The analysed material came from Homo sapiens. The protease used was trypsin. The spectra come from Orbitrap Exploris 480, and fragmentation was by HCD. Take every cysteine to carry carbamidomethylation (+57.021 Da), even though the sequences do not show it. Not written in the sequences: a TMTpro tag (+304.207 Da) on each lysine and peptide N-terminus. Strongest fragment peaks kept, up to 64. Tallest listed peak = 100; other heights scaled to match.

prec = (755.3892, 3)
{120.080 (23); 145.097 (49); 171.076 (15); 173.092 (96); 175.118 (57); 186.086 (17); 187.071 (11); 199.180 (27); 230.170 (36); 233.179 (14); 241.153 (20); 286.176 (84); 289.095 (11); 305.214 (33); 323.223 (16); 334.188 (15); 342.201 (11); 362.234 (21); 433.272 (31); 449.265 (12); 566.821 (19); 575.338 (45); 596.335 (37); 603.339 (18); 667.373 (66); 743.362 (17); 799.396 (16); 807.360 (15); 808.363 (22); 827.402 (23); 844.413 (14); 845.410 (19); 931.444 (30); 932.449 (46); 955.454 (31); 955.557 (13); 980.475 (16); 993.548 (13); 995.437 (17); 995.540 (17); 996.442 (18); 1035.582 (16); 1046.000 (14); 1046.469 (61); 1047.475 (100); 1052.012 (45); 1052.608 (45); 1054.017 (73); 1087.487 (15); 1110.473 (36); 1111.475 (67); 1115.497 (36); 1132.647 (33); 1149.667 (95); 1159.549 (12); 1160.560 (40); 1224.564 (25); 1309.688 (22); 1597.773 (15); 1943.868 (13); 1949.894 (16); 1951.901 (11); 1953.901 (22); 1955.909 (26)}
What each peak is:
- 120.08: imm(F)
- 175.12: y(1)
- 305.21: whole tag
- 362.23: b(1)
- 449.27: b(2)
- 566.82: y(7)-NH3²⁺
- 575.34: y(7)²⁺
- 596.34: b(3)
- 667.37: b(4)
- 799.40: y(10)²⁺
- 827.40: b(5)
- 955.45: b(6)
- 955.56: y(5)
- 1035.58: y(6)-NH3
- 1052.61: y(6)
- 1115.50: b(7)
- 1132.65: y(7)-NH3
- 1149.67: y(7)
- 1309.69: y(8)
- 1597.77: y(10)
Peptide call: GSFACQCPPGYQKR
Certainty: 0.99
Close rivals: none
Chemical formula: C86[13C]14H156N24[15N]4O27S2 | Mass error: -1.3 ppm | Measured neutral mass: 2263.146 Da | Stretches of unproven order: G10-K13